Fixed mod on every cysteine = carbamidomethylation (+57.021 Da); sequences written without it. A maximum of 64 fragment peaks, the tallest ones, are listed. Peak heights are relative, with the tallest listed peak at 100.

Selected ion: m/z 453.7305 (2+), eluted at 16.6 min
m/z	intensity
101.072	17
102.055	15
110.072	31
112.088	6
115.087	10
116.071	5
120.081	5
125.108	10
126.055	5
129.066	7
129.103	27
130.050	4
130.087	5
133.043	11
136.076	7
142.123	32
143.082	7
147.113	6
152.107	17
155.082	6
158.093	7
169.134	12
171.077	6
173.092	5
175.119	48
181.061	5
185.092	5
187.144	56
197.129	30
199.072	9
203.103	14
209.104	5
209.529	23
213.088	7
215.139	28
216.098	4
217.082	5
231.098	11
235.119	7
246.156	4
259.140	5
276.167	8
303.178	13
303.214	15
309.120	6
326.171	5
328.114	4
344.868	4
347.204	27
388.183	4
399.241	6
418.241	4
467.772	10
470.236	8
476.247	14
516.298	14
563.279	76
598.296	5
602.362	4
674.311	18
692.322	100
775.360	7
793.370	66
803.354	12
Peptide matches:
1. LTESEATR (prob. 0.99)
Mods: none | Formula: C36H63N11O16 | Calculated monoisotopic mass: 905.4454 Da | Mass error: +1.1 ppm | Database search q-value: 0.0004
Ions assigned:
immonium E 102.055
immonium R-NH3 112.088
internal AT-H2O 155.082
y1-NH3 158.093
internal AT 173.092
y1 175.119
a2 187.144
b2-H2O 197.129
internal ES-H2O 199.072
internal TE-CO 203.103
internal TE-H2O 213.088
b2 215.139
internal ES 217.082
internal TE 231.098
y2-NH3 259.140
y2 276.167
b3-H2O 326.171
y3 347.204
y7-H2O^2 388.183
y4 476.247
y5 563.279
y6-H2O 674.311
y6 692.322
y7-H2O 775.360
y7 793.370

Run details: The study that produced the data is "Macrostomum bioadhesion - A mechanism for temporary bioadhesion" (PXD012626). Sample source (organism): Macrostomum lignano. Conditions of this sample: strain: DV1; material: tail tissue; extract: deglycosylated. The sample was digested using trypsin. Spectra from Q Exactive, fragmentation method HCD.